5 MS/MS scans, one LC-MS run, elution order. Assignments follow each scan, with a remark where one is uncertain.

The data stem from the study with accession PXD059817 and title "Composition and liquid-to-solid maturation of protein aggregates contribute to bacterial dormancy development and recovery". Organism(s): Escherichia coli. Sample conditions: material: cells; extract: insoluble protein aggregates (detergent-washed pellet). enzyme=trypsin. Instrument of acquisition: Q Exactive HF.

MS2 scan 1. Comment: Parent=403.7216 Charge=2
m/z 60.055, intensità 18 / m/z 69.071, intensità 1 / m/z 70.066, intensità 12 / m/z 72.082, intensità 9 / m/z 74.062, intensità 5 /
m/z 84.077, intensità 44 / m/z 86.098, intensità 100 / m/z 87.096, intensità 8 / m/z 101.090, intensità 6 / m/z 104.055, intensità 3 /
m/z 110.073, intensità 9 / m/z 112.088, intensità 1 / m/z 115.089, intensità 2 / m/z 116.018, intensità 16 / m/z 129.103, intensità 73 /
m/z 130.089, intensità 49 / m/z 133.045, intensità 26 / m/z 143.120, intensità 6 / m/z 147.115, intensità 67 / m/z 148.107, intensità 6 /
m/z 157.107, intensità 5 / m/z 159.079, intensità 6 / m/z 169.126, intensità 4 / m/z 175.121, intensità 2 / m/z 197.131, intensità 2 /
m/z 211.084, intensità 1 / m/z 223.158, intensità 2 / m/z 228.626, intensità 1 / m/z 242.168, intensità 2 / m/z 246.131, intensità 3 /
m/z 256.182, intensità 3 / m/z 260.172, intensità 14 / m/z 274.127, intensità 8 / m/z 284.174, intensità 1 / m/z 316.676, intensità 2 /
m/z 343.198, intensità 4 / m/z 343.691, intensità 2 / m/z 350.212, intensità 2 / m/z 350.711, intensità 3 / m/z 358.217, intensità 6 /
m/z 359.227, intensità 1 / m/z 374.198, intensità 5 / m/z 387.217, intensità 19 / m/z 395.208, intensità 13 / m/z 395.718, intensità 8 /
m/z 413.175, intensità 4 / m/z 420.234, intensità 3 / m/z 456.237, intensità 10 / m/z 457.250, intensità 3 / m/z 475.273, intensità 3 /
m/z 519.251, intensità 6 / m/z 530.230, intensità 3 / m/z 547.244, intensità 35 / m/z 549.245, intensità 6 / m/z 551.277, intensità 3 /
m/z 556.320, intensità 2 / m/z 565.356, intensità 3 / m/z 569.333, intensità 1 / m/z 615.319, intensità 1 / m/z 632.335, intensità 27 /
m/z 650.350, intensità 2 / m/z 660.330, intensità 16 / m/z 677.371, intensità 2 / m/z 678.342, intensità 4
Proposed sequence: no reliable match

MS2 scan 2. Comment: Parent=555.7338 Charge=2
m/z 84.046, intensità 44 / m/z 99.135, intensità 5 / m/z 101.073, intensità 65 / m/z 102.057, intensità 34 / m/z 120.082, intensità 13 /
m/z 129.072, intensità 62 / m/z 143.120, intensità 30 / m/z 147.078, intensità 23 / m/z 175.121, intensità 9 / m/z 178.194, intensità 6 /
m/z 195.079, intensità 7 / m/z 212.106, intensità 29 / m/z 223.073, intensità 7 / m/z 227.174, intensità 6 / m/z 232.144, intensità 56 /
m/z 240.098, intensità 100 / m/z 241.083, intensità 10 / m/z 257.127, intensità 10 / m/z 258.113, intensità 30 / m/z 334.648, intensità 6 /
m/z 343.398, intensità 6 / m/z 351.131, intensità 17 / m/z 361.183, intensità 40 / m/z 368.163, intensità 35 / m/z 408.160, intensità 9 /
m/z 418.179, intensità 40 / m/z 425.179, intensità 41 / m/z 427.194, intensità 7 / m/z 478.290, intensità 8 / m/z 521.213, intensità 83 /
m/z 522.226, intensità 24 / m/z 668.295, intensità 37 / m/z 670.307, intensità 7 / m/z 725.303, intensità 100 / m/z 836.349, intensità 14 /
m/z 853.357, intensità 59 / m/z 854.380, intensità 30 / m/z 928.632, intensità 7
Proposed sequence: EQQGFC(+57.02)EGR, 99%
Precursor error: -2.7 ppm | Source protein: Transcription elongation factor GreA (greA, P0A6W7) | Species: Escherichia coli
What each peak is: 84.046 imm(E-H2O), 101.073 imm(Q), 102.057 a1, 120.082 imm(F), 175.121 y1, 232.144 y2, 240.098 b2-H2O, 241.083 b2-NH3, 257.127 QQ internal, 258.113 b2, 334.648 y5²⁺, 361.183 y3, 368.163 b3-H2O, 418.179 y7-H2O²⁺, 425.179 b4-H2O, 427.194 y7²⁺, 521.213 y4, 668.295 y5, 725.303 y6, 836.349 y7-NH3, 853.357 y7

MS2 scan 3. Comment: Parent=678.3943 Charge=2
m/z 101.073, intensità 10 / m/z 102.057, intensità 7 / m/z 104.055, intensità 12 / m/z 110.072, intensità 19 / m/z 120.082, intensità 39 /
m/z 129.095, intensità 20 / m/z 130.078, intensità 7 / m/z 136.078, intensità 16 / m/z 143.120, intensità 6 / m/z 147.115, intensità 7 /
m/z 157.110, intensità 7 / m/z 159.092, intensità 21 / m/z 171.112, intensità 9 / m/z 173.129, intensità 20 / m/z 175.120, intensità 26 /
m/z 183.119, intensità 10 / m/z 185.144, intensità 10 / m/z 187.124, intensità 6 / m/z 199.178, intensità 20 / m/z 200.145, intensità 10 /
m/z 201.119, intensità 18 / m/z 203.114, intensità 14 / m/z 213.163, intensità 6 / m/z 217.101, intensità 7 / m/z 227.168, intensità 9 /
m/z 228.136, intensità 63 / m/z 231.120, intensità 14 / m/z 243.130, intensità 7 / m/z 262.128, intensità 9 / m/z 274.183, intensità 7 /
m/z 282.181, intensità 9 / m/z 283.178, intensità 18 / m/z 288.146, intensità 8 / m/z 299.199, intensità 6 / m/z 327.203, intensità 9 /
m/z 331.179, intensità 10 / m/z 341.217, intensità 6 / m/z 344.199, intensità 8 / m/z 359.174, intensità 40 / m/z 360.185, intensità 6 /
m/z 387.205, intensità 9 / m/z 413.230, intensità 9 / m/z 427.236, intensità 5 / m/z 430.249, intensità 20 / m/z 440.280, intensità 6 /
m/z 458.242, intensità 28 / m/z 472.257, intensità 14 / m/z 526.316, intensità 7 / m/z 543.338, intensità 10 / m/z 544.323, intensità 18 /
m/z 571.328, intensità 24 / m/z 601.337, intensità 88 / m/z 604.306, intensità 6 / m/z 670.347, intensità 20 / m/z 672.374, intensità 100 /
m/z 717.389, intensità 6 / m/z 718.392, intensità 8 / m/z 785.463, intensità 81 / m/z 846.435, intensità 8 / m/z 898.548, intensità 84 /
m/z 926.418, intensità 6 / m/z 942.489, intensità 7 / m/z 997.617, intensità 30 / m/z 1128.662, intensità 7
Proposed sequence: AGVMVLIAGGNVVR, 99%
Precursor error: -1.1 ppm | Source protein: Succinylornithine transaminase (astC, Q8X598) | Species: Escherichia coli
What each peak is: 101.073 a2, 104.055 imm(M), 157.110 y1-H2O, 175.120 y1, 228.136 b3, 274.183 y2, 331.179 a4, 344.199 MVL internal, 359.174 b4, 387.205 GVMV internal, 430.249 a5, 458.242 b5, 544.323 y5, 571.328 b6, 601.337 y6, 672.374 y7, 785.463 y8, 898.548 y9, 997.617 y10, 1128.662 y11

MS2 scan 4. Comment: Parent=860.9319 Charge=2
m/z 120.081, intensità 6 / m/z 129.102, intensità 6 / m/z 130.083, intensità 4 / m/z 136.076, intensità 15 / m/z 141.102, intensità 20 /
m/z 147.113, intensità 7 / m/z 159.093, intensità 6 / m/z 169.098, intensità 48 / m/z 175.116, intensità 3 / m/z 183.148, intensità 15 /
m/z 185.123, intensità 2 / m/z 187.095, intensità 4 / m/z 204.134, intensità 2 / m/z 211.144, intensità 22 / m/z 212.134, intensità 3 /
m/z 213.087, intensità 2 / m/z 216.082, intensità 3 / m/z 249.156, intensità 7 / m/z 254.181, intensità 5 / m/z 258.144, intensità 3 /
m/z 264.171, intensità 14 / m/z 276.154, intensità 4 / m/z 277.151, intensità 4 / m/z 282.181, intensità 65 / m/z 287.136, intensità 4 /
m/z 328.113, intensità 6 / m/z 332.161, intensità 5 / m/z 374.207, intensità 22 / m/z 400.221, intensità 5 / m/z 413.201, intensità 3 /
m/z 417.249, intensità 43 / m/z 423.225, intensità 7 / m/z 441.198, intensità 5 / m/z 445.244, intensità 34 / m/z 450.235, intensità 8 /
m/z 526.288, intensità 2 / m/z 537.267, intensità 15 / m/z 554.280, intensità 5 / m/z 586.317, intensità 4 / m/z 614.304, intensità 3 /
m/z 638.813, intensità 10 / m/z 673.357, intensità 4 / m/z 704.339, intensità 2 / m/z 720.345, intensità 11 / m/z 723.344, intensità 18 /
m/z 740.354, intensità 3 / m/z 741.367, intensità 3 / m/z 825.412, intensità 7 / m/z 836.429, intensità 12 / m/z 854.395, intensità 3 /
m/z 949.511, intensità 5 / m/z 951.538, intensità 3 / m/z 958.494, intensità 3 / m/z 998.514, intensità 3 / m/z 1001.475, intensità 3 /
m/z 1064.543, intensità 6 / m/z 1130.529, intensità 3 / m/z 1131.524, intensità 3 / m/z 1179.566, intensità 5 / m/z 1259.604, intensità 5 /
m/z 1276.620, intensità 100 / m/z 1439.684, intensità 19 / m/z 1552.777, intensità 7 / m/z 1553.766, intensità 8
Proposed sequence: APLYPDDILWNFEK, 99%
Precursor error: -0.9 ppm | Source protein: Thioredoxin/glutathione peroxidase BtuE (btuE, P06610) | Species: Escherichia coli
What each peak is: 120.081 imm(F), 129.102 y1-H2O, 136.076 imm(Y), 141.102 a2, 147.113 y1, 159.093 imm(W), 169.098 b2, 183.148 PL-CO internal, 211.144 PL internal, 213.087 PD internal, 258.144 y2-H2O, 264.171 b3-H2O, 276.154 y2, 282.181 b3, 328.113 PDD internal, 374.207 PLY internal, 417.249 a4, 423.225 y3, 441.198 PDDI internal, 445.244 b4, 537.267 y4, 554.280 PDDIL internal, 638.813 y10²⁺, 720.345 y11²⁺, 723.344 y5, 825.412 y13²⁺, 836.429 y6, 949.511 y7, 998.514 b9, 1064.543 y8, 1179.566 y9, 1259.604 y10-NH3, 1276.620 y10, 1439.684 y11, 1552.777 y12

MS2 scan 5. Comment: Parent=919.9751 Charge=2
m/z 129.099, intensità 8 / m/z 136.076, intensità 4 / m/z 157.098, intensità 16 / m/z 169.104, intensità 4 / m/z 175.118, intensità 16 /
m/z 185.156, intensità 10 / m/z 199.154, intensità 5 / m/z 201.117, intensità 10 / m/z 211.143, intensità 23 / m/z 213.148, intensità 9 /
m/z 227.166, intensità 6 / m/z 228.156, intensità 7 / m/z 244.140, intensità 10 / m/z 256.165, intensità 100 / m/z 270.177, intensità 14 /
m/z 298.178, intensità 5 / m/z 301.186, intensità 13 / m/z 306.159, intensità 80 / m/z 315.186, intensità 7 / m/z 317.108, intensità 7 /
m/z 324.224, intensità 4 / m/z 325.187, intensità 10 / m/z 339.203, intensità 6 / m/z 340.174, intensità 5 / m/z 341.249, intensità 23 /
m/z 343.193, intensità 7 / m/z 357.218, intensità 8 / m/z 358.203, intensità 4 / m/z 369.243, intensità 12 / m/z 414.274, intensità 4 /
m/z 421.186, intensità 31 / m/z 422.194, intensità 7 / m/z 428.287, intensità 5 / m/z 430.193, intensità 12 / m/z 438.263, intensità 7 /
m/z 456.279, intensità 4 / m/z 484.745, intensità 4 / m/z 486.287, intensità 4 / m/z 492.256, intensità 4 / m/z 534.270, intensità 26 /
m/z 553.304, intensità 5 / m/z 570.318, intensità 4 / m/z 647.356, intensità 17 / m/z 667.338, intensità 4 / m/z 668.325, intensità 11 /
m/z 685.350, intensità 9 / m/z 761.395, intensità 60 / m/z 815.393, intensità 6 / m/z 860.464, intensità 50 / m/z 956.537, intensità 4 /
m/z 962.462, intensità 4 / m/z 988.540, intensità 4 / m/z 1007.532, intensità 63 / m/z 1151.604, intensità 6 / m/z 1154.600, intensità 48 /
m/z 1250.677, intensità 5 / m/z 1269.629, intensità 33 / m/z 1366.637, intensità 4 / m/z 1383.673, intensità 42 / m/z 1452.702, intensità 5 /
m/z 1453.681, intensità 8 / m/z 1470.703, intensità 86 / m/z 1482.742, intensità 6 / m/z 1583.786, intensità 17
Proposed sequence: VGVLSNDFFVNLLDMR, 99%
Precursor error: -2.2 ppm | Source protein: Catalase-peroxidase 1 (katG1, Q7A978) | Species: Escherichia coli
What each peak is: 157.098 b2, 175.118 y1, 256.165 b3, 306.159 y2, 317.108 SND internal, 421.186 y3, 428.287 a5, 430.193 LSND internal, 456.279 b5, 534.270 y4, 570.318 b6, 647.356 y5, 667.338 b7-H2O, 668.325 b7-NH3, 685.350 b7, 761.395 y6, 815.393 b8-NH3, 860.464 y7, 962.462 b9-NH3, 1007.532 y8, 1154.600 y9, 1269.629 y10, 1366.637 y11-NH3, 1383.673 y11, 1452.702 y12-H2O, 1453.681 y12-NH3, 1470.703 y12, 1583.786 y13